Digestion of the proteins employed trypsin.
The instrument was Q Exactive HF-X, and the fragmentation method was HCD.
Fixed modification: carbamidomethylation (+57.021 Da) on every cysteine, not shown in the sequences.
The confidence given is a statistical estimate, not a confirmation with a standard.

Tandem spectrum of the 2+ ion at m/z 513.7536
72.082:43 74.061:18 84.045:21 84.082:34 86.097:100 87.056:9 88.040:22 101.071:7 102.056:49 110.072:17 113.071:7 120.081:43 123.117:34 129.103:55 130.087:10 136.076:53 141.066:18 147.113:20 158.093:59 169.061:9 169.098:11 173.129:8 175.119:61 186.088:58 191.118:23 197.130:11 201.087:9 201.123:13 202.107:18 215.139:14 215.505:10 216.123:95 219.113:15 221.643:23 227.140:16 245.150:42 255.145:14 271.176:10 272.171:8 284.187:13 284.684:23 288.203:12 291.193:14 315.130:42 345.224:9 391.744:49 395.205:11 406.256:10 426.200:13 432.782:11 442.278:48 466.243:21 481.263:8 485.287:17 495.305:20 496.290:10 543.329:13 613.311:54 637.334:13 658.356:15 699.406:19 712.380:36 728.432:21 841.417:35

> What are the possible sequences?
NAEVFAGYR, 99%

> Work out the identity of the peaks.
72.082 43 imm(V)
74.061 18 ?
84.045 21 imm(E-H2O)
84.082 34 ?
86.097 100 ?
87.056 9 a1
88.040 22 ?
101.071 7 ?
102.056 49 imm(E)
110.072 17 ?
113.071 7 ?
120.081 43 imm(F)
123.117 34 ?
129.103 55 ?
130.087 10 ?
136.076 53 imm(Y)
141.066 18 ?
147.113 20 ?
158.093 59 a2
169.061 9 b2-NH3
169.098 11 ?
173.129 8 ?
175.119 61 y1
186.088 58 b2
191.118 23 ?
197.130 11 ?
201.087 9 ?
201.123 13 ?
202.107 18 ?
215.139 14 ?
215.505 10 ?
216.123 95 ?
219.113 15 ?
221.643 23 ?
227.140 16 ?
245.150 42 ?
255.145 14 ?
271.176 10 ?
272.171 8 ?
284.187 13 ?
284.684 23 ?
288.203 12 ?
291.193 14 ?
315.130 42 b3
345.224 9 ?
391.744 49 ?
395.205 11 y3
406.256 10 ?
426.200 13 ?
432.782 11 ?
442.278 48 ?
466.243 21 y4
481.263 8 ?
485.287 17 ?
495.305 20 ?
496.290 10 ?
543.329 13 ?
613.311 54 y5
637.334 13 ?
658.356 15 ?
699.406 19 ?
712.380 36 y6
728.432 21 ?
841.417 35 y7
Looks chimeric with: IGHTVELEDTPAVR (3+), giving y3 345.224, y4 442.278, y5 543.329, b6 637.334, y6 658.356